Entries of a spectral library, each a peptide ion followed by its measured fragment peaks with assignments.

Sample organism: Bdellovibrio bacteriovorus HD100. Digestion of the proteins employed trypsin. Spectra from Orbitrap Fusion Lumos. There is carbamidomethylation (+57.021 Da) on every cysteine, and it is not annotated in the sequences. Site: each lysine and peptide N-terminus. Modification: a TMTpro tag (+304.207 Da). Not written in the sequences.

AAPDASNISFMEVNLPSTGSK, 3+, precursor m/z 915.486
120.08 6 Imm-F
226.82 16
228.13 2 internal NI
235.11 2 internal SF
251.12 3 internal FM-CO
261.09 9 internal ME
268.13 2
279.12 2 internal FM
297.16 4
305.21 3 intact tag
330.19 3
343.16 3 internal EVN
353.14 2
365.71 14
366.15 3 internal SFM
367.16 3
376.25 9 b1
388.29 2
400.22 9
408.16 4 internal FME
409.22 7
440.76 14 y6^2+
447.29 29 b2
451.32 12 y1
457.24 13
466.24 8
522.78 23
538.35 8 y2
548.78 14
557.30 32
566.30 11
595.37 21 y3
608.32 3
616.83 2
617.33 3
622.32 4
630.83 15
659.37 19 b4
696.42 16 y4
730.40 18 b5
734.35 2
761.37 4
783.45 12 y5
799.43 6 b6-H2O
817.44 12 b6
821.39 3
862.49 5 y6-H2O
879.51 4
880.50 100 y6
913.47 3 b7-H2O
931.48 30 b7
993.59 7 y7
1016.57 4 a8
1044.56 18 b8
1091.61 2
1107.63 8 y8
1113.59 9 b9-H2O
1131.59 11 b9
1206.70 2 y9
1260.65 4 b10-H2O
1278.66 5 b10
1409.71 4 b11
1538.74 2 b12
1539.75 4 b12 iso1
Reliability: 99%